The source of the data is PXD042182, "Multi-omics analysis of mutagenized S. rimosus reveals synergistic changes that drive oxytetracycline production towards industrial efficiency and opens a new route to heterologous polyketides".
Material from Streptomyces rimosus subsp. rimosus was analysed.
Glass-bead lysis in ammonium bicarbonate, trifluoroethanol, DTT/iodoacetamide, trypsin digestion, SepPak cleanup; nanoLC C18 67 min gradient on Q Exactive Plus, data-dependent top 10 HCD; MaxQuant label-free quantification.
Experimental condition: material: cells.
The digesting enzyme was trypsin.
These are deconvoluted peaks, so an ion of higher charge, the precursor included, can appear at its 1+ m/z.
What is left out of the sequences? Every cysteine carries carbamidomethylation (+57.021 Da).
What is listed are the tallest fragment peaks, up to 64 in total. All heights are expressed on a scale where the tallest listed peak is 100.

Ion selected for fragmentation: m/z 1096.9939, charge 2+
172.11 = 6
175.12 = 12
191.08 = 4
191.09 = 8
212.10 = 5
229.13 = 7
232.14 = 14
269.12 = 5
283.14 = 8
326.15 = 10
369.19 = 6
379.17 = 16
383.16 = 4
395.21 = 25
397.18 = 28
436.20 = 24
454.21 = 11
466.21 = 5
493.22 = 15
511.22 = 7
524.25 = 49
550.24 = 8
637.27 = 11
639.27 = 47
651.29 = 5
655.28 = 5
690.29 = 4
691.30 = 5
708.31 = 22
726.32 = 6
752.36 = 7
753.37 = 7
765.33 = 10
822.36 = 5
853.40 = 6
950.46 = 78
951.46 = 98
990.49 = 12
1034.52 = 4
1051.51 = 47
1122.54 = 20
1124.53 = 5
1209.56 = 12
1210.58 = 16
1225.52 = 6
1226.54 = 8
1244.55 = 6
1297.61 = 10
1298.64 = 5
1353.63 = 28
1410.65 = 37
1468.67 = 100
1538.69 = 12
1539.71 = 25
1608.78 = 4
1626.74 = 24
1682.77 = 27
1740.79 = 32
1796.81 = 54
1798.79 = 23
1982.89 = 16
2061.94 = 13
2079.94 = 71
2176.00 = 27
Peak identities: y(1) +R 175.12, y(2) +G 232.14, y(3) +Y 395.21, y(4) +E 524.25, y(5) +D 639.27, y(6) +L 752.36, y(7) +T 853.40, y(8) +P 950.46, y(9) +T 1051.51, y(10) +A 1122.54, y(13) +GSS 1353.63, y(14) +G 1410.65, y(18) 1682.77, y(20) +GG 1796.81, b(3) +GGP 212.10, b(4) +G 269.12, b(5) +G 326.15, b(6) +A 397.18, b(7) +G 454.21, b(8) +G 511.22, b(10) +GS 655.28, b(11) +A 726.32, b(23) 1798.79, b(6)-H2O 379.17, b(7)-H2O 436.20, b(8)-H2O 493.22, b(9)-H2O 550.24, b(10)-H2O 637.27, b(11)-H2O 708.31, b(12)-H2O 765.33, b(13)-H2O 822.36, b(18)-H2O 1225.52, a(6) 369.19, internal PGGA 283.14
Potential peptides:
1. GGPGGAGGGSAGGGSSATPTLDEYGR (prob. 99%)
Mods: none; Calculated monoisotopic mass: 2191.9730 Da; Precursor mass error: +0.1 ppm; Intensity explained: 55%; Bond coverage: 20 of 25; Protein: ATP-dependent Clp protease ATP-binding subunit ClpC (clpC1, A0ABY3YVF4); Taxon: Streptomyces rimosus